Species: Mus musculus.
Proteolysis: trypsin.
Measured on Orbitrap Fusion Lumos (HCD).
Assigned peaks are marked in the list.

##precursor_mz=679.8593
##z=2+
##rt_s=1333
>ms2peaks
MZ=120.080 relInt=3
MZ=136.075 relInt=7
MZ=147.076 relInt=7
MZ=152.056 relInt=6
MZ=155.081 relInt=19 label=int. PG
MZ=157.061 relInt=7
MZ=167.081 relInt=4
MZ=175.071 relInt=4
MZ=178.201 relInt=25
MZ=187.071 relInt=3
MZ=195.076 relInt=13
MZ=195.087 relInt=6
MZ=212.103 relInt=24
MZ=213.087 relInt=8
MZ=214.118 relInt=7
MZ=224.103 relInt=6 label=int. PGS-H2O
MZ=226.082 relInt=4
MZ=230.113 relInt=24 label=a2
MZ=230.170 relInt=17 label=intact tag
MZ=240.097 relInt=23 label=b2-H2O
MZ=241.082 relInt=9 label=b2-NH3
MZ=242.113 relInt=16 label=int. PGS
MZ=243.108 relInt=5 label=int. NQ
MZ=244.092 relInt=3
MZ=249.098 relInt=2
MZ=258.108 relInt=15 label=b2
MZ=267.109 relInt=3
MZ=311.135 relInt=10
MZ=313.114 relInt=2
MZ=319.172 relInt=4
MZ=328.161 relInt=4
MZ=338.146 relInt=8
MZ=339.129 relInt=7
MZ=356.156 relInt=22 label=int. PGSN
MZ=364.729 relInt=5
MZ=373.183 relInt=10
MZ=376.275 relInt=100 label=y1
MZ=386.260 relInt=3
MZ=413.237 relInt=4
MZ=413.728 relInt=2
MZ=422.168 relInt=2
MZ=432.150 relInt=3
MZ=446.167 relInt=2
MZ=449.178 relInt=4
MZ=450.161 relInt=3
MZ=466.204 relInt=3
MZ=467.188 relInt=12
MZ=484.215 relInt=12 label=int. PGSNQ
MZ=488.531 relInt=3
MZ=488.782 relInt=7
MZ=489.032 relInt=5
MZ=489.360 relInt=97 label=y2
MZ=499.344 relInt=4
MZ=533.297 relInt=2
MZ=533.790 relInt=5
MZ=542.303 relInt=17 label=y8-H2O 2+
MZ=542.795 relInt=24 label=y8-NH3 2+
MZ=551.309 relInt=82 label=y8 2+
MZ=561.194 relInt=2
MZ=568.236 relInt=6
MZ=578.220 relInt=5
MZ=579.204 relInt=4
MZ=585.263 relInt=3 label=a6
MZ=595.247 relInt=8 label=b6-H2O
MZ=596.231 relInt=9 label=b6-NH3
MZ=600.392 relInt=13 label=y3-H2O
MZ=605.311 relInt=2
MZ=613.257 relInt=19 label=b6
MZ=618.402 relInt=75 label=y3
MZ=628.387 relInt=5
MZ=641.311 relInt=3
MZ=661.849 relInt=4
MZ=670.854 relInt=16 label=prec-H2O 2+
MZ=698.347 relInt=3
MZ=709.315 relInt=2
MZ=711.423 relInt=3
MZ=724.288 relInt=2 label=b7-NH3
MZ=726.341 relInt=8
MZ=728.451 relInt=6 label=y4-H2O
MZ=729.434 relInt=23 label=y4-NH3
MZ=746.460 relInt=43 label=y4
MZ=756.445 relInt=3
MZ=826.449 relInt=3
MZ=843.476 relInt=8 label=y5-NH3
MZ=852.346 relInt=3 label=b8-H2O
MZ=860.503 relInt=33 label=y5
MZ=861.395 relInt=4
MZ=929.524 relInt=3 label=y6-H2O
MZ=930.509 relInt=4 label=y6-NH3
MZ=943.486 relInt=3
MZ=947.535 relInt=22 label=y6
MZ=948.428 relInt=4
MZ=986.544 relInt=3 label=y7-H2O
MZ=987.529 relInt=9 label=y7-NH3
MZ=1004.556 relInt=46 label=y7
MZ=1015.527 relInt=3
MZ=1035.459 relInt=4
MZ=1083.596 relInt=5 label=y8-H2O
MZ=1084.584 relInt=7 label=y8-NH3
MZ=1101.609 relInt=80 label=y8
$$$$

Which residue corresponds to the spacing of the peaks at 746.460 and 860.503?
Between the peaks lies a gap of 114.043, matching asparagine (N), for which the residue mass is 114.043.

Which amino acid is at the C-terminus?
K, lysine.

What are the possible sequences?
QEPGSNQEIK(tmt)
P(correct): 0.99

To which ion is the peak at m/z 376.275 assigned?
m/z 376.275 = y1; the last residue (K), charge 1+.